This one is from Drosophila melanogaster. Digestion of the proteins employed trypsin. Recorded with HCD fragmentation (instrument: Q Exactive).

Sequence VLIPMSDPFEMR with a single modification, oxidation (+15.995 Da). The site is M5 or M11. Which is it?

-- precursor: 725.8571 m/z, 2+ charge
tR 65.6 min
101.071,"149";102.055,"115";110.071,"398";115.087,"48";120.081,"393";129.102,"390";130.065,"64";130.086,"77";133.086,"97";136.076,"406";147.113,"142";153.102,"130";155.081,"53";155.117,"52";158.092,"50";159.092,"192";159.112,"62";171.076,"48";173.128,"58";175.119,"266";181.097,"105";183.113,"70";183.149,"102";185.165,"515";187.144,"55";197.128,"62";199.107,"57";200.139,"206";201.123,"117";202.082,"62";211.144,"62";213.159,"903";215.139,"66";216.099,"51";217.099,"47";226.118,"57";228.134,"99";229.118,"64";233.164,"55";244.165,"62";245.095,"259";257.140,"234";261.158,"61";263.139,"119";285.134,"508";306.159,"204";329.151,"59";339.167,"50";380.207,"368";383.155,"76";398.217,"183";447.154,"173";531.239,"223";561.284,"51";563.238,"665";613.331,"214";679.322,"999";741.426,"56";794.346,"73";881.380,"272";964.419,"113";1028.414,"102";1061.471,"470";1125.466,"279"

The site is M5: VLIPM[Oxidation]SDPFEMR. The ions y2 at 306.159, y5 at 679.322 and y7 at 881.380 fit M5 and not M11.

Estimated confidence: 99%
Fragment ions: 102.06 immonium E | 120.08 immonium F | 158.09 y1-NH3 | 175.12 y1 | 185.17 a2 | 213.16 b2 | 306.16 y2 | 447.15 int PM[Oxidation]SD | 531.24 y9-CH4SO++ | 563.24 y9++ | 679.32 y5 | 794.35 y6 | 881.38 y7 | 964.42 y8-CH4SO | 1028.41 y8 | 1061.47 y9-CH4SO | 1125.47 y9